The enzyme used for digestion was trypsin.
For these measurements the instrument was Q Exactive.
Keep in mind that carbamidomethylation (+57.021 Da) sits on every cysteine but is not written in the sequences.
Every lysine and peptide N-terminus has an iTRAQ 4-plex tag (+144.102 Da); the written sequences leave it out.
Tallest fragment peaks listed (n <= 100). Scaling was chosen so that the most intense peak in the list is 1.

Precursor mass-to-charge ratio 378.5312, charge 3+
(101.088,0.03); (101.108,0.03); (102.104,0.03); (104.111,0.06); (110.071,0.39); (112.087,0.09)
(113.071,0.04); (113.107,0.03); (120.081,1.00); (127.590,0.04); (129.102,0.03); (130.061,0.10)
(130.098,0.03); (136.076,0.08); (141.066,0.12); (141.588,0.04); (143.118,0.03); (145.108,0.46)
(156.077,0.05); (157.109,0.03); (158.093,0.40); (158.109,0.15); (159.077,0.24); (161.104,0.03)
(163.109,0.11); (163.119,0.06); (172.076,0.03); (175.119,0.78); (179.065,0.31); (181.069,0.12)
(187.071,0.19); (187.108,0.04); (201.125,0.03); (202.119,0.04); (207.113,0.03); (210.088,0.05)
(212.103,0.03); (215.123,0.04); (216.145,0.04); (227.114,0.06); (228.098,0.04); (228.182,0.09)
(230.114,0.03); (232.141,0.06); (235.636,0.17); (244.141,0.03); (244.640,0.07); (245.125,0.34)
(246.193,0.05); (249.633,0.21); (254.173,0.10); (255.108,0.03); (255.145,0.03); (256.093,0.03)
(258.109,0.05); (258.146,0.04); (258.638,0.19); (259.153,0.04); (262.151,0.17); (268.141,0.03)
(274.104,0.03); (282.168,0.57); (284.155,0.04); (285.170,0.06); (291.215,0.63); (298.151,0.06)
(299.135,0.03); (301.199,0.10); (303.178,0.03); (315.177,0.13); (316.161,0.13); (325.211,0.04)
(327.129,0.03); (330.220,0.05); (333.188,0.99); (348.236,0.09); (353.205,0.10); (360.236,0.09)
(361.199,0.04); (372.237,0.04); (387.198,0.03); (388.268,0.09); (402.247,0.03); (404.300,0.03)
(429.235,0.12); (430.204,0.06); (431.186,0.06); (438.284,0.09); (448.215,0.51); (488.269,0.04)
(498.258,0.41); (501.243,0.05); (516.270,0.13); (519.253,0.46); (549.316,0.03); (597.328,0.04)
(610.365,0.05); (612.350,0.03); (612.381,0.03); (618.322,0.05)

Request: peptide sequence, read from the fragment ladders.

The precursor at m/z 378.5312 with charge 3+ has a neutral mass of 1132.572 Da.

Take water plus a proton (19.018) as the start and read the y series from the C-terminus:
y1 175.119: +156.101 = R
y2 262.151: +87.032 = S
y3 333.188: +71.037 = A
y4 448.215: +115.027 = D
y5 519.253: +71.038 = A
y6 618.322: +99.069 = V
Remaining mass between the last y ion and MH+: 515.26 = residues not identified by this step

The b series is read from the N-terminus and starts from a proton (1.007):
b1 282.168: +281.161 = H with the terminal +144.10
b2 429.235: +147.067 = F
b3 516.270: +87.035 = S

The peptide assignment is HFSVADASR, for which the calculated mass is 1132.575 Da.

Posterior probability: 0.99
Assigned peaks:
immonium H 110.071
immonium R-NH3 112.087
immonium F 120.081
AS-H2O internal 141.066
b1++ 141.588
cleaved tag 145.108
y1-H2O 157.109
y1-NH3 158.093
AS internal 159.077
y1 175.119
AD internal 187.071
SV internal 187.108
b2++ 215.123
y2-H2O 244.141
y2-NH3 245.125
b3-H2O++ 249.633
a1 254.173
DAS-H2O internal 256.093
ADA internal 258.109
SVA internal 258.146
b3++ 258.638
y2 262.151
DAS internal 274.104
b1 282.168
y3-H2O 315.177
y3-NH3 316.161
y3 333.188
b2 429.235
y4-H2O 430.204
y4-NH3 431.186
y4 448.215
a3 488.269
b3-H2O 498.258
y5-H2O 501.243
b3 516.270
y5 519.253
b4-H2O 597.328
y6 618.322